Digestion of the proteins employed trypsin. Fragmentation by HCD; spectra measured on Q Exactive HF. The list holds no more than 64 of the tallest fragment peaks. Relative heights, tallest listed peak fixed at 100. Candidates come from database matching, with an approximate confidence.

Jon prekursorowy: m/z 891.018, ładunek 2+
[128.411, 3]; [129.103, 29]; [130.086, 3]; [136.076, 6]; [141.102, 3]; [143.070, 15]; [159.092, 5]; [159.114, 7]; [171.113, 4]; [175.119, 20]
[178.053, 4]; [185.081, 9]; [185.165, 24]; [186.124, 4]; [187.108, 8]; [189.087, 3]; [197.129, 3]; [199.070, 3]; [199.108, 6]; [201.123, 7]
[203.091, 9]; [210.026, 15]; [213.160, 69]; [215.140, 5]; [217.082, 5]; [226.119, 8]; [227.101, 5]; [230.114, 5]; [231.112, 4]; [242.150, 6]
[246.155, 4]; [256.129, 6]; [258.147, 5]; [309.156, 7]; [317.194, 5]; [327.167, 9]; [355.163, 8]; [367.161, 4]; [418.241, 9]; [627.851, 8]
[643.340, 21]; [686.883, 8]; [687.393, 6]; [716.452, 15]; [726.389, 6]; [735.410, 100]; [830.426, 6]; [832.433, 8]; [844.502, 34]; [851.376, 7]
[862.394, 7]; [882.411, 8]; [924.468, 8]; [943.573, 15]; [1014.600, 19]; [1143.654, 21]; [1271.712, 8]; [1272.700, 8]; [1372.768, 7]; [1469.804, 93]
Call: VLVPTQEAVQK(+57.02)LTAAR (75%)
Precursor neutral mass: 1780.021 Da
Assignments:
y13^2+ 735.410
y13 1469.804
b2 213.160
y7 844.502
a2 185.165
y10 1143.654
y1 175.119
y9 1014.600
y6 716.452
y8 943.573
int. PTQ 327.167
y4 418.241
y11-NH3^2+ 627.851
y12^2+ 686.883
y11 1271.712
int. PTQ-H2O 309.156
y12 1372.768
int. PT 199.108
int. TQ 230.114
int. LT 215.140
y3 317.194
y2 246.155
int. AV 171.113
int. VP 197.129